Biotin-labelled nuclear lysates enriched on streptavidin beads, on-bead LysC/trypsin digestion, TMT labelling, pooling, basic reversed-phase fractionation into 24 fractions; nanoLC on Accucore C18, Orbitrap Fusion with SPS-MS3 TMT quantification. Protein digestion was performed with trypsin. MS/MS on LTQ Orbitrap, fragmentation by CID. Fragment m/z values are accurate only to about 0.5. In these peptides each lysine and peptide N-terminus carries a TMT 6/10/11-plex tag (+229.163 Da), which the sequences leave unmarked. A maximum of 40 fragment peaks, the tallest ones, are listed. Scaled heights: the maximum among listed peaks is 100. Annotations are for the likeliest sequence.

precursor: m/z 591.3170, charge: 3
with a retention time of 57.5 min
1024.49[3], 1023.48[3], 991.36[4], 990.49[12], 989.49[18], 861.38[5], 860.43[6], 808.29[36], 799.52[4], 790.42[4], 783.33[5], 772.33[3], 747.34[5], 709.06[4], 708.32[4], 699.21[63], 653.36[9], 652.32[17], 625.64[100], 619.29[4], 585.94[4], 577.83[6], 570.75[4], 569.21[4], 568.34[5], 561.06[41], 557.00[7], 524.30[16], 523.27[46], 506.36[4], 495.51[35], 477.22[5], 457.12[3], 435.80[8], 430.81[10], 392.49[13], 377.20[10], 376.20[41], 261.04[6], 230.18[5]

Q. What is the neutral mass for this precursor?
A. Multiplying (m/z − 1.00728) by 3 gives a neutral mass of 1770.929 Da.

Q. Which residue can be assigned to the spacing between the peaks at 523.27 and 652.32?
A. Spacing 129.05 -> glutamate (E), residue mass 129.04.

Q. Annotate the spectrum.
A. 625.64 b8 2+; 699.21 b9 2+; 523.27 y2; 561.06 b7 2+; 376.20 y1; 495.51 b6 2+; 989.49 b6; 652.32 y3; 524.30 y2 iso1; 392.49 y4 2+; 990.49 b6 iso1; 377.20 y1 iso1; 430.81 b5 2+; 653.36 y3 iso1; 860.43 b5; 747.34 b4; 783.33 y4; 506.36 y2-NH3

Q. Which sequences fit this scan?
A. EPQYLEMEFK
Confidence: almost certain, 99%